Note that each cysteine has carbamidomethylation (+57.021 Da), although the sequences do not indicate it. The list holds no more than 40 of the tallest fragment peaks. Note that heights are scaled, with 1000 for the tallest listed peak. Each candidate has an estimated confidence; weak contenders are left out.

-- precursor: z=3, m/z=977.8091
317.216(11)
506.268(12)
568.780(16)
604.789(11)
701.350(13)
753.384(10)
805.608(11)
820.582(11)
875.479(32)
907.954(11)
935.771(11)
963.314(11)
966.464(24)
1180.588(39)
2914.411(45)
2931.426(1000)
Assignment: DLGTGKEQHITITAGSNMSDSDIDKAVK
Reliability: low
Peak identities: 317.216 [y3], 875.479 [y8], 604.789 [y11^2], 701.350 [b7], 966.464 [b9], 1180.588 [b11], 753.384 [b15-NH3^2], 2931.426 [precursor]

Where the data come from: Protease for the digest: trypsin.